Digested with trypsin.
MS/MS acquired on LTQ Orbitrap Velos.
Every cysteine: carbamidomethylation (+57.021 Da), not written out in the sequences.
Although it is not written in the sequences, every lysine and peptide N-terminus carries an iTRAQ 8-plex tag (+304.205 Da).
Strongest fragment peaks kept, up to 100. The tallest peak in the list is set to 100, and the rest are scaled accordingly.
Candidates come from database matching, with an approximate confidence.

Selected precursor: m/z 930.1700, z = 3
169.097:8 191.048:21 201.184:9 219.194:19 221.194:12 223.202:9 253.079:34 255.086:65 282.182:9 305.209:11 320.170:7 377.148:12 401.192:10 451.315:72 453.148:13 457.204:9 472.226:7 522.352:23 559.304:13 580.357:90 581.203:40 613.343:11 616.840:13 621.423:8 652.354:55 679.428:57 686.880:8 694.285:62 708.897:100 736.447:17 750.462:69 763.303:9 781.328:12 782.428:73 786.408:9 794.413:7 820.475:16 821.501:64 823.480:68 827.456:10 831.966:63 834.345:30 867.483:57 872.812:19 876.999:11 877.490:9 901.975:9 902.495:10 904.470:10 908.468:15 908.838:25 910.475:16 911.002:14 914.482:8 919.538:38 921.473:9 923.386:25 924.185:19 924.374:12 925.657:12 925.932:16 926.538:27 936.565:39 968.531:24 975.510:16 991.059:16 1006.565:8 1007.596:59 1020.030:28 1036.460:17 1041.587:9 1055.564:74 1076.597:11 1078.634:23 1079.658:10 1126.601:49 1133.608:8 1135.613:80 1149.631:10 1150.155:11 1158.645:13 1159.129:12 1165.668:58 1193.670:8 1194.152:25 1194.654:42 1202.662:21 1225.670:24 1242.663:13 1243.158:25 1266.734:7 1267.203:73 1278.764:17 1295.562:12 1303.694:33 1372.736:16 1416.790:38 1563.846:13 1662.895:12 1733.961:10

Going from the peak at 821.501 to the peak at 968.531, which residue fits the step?
Subtraction gives 147.030, which matches the residue mass of methionine (M) with oxidation (147.035).

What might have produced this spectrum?
LDSTVVSQ[+0.9840]PAIFVASM[+15.9949]AAVEK
ID confidence: confident

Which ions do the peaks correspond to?
282.182 is internal PAI; 305.209 is whole tag; 377.148 is internal ASM[+15.9949]A; 451.315 is y1; 580.357 is y2; 613.343 is y9++; 679.428 is y3; 686.880 is y10++; 750.462 is y4; 820.475 is b5; 821.501 is y5; 827.456 is y13++; 908.838 is precursor-CH4SO+++; 919.538 is b6; 924.185 is precursor-H2O+++; 968.531 is y6; 1006.565 is b7; 1055.564 is y7; 1126.601 is y8; 1135.613 is b8; 1225.670 is y9; 1303.694 is b10; 1372.736 is y10; 1416.790 is b11; 1563.846 is b12; 1662.895 is b13; 1733.961 is b14

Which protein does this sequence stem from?
Malonyl-CoA:ACP transacylase (MAT) domain-containing protein (PTTT1_LOCUS40495, A0A8J9T2X0), residues 102 to 122; it is shared, with other genes numbering 1.